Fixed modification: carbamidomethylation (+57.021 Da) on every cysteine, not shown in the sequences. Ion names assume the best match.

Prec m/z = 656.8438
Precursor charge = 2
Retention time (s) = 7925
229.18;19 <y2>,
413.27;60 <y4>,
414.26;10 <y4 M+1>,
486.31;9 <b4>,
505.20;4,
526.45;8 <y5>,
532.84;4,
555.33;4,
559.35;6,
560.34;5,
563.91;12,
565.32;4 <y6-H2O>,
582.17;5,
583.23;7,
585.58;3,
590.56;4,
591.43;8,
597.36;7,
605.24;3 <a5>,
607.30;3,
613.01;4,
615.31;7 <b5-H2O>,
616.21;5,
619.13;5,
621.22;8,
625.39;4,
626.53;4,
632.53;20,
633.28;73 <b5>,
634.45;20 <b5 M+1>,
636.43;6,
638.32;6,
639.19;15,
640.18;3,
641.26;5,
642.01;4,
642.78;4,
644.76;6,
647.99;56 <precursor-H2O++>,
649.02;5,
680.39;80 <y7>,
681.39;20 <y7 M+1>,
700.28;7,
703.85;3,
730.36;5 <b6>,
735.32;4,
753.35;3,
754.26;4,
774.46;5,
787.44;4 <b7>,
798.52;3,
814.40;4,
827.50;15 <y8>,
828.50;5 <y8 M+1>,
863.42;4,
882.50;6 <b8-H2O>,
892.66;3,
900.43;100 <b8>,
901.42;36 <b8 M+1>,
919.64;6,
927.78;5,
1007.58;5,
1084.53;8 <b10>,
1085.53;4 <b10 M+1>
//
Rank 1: LQDEFPGIPSPL
Confidence: 0.99
Modifications: none; Chemical formula: C61H93N13O19; Calculated monoisotopic mass: 1311.6711 Da; Precursor mass error: +1.5 ppm; Backbone bonds with an ion: 6 of 11; Protein: Hemopexin (HPX, P02790); Position in protein: 132-143; Taxon: Homo sapiens; Precursor neutral mass: 1311.673 Da

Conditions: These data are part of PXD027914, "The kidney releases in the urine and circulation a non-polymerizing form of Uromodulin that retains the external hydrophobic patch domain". This sample is of Homo sapiens origin. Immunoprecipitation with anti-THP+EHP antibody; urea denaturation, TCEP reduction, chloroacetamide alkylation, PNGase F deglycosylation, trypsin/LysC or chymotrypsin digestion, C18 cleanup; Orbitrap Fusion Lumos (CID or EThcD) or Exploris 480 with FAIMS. Sample details: method: Orbitrap Fusion Lumos, chymotrypsin digest, CID. The protease here was chymotrypsin. These are CID spectra. Fragments were measured at unit resolution, so match them within 0.5 m/z.